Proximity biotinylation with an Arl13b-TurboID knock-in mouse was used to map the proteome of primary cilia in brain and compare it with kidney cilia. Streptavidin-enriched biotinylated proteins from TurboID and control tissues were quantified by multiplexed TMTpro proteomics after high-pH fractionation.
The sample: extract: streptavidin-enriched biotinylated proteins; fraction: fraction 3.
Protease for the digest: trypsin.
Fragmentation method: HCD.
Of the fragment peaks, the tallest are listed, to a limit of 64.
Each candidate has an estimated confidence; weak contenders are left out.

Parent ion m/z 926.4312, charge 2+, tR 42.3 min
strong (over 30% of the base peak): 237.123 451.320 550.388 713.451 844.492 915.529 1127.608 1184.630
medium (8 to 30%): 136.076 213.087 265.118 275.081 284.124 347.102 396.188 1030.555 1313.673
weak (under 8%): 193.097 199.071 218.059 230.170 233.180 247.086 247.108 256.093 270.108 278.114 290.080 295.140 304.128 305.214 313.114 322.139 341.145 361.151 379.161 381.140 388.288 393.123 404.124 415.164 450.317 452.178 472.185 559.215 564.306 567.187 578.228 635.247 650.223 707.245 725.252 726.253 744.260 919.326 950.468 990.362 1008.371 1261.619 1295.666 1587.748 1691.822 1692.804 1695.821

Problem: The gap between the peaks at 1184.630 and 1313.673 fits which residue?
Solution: Peak-to-peak difference 129.043; matches glutamate (E), residue mass 129.043.

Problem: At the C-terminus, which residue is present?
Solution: Lysine [K].

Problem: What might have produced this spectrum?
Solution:
1. TYGGC[Carbamidomethyl]EGPDAMYVK[TMTpro] (99%)

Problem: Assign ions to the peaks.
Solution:
ion	m/z
imm(Y)	136.076
internal PD	213.087
internal GC[Carbamidomethyl]	218.059
a2	237.123
b2-H2O	247.108
b2	265.118
internal GPD	270.108
internal GGC[Carbamidomethyl]	275.081
internal YGG	278.114
internal EGP	284.124
internal C[Carbamidomethyl]E	290.080
b3-H2O	304.128
cleaved tag	305.214
b3	322.139
internal GPDA	341.145
internal GC[Carbamidomethyl]E	347.102
b4-H2O	361.151
b4	379.161
internal GGC[Carbamidomethyl]E	404.124
internal PDAM	415.164
y1	451.320
y2	550.388
y7++	564.306
internal PDAMY	578.228
b6-H2O	650.223
b7-H2O	707.245
y3	713.451
b7	725.252
y4	844.492
y5	915.529
b9-H2O	919.326
b10-H2O	990.362
b10	1008.371
y6	1030.555
y7	1127.608
y8	1184.630
y9-H2O	1295.666
y9	1313.673
y12	1587.748